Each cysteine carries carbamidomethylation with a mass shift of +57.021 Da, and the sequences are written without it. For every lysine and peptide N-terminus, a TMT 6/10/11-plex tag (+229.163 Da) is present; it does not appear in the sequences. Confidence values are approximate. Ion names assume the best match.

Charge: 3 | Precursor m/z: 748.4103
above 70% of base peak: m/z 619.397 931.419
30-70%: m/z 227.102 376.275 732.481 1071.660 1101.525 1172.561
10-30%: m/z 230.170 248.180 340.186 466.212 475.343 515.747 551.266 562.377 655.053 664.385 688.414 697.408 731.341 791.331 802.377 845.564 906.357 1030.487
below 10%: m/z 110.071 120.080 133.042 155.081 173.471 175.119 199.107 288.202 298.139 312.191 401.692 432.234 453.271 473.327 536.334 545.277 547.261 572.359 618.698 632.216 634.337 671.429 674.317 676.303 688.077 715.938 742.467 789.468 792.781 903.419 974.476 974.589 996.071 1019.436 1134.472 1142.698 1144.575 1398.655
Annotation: 199.107 int. PE-CO; 227.102 int. PE; 230.170 whole tag; 298.139 int. APE; 340.186 int. PEI; 376.275 y1+; 453.271 int. PEIL; 475.343 y2+; 536.334 y8++; 545.277 b3+; 562.377 y3+; 619.397 y4+; 674.317 b4+; 731.341 b5+; 732.481 y5+; 802.377 b6+; 845.564 y6+; 903.419 a7+; 931.419 b7+; 1030.487 b8+; 1071.660 y8+; 1101.525 b9+; 1142.698 y9+; 1172.561 b10+; 1398.655 b12+
ID: EGEEGAEVAAPEILGSVK - 0.99
Theoretical neutral mass: 2242.2098 Da; Precursor error: -0.3 ppm; Intensity explained: 67%; Cleavages seen: 14 of 17; Source protein: Isoleucine--tRNA ligase, mitochondrial (CTHT_0073700, G0SHX4); Protein positions: 686-703; Order not fixed by the main ion series: E1-E3, P11-E12

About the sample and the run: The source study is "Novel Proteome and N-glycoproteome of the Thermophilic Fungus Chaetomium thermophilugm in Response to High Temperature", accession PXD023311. The origin of the sample is Thermochaetoides thermophila. Experimental condition: strain: CGMCC 3.17990; material: mycelium; medium: CCM medium; time: 3 days growth; temperature: 30, 50 and 55 °C mixed in one TMT set; fraction: 4. The sample was digested using trypsin. Run on Q Exactive Plus, fragmented with HCD.